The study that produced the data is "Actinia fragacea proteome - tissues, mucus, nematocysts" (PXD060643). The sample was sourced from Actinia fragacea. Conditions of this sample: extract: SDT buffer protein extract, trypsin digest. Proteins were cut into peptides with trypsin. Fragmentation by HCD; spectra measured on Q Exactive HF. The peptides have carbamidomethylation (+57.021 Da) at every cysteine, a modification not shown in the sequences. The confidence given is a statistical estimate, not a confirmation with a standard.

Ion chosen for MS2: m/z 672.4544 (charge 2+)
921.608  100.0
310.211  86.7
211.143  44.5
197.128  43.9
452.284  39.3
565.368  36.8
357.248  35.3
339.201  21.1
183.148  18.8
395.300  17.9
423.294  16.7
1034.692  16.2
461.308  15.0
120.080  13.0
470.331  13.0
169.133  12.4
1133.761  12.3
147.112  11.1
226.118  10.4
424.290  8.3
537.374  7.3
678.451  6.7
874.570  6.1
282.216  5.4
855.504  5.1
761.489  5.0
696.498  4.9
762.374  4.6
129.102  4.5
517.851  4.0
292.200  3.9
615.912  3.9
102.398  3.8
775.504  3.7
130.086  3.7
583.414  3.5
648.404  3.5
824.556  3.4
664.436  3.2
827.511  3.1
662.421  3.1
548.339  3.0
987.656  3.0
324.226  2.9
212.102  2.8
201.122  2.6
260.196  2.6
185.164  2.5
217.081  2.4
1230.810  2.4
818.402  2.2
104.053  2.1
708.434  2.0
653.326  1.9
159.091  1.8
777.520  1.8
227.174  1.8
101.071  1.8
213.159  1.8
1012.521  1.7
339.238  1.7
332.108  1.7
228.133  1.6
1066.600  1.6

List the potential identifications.
  LPVIPQLIIPIK	very high, 99%

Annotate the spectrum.
147.112: y1; 260.196: y2; 357.248: y3; 470.331: y4; 583.414: y5; 696.498: y6; 824.556: y7; 921.608: y8; 461.308: y8++; 1034.692: y9; 517.851: y9++; 1133.761: y10; 1230.810: y11; 615.912: y11++; 211.143: b2; 310.211: b3; 423.294: b4; 648.404: b6; 761.489: b7; 874.570: b8; 987.656: b9; 129.102: y1-H2O; 130.086: y1-NH3; 339.238: y3-H2O; 292.200: b3-H2O; 183.148: a2; 282.216: a3; 395.300: a4; 169.133: internal PV-CO; 185.164: internal VI-CO; 197.128: internal PV; 213.159: internal VI; 226.118: internal PQ; 227.174: internal LI; 324.226: internal IIP; 339.201: internal IPQ; 452.284: internal IPQL; 565.368: internal PQLII; 662.421: internal PQLIIP; 101.071: imm. Q

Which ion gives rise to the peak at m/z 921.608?
The peak at m/z 921.608 belongs to y8, i.e. the last 8 residues (PQLIIPIK), charge 1+.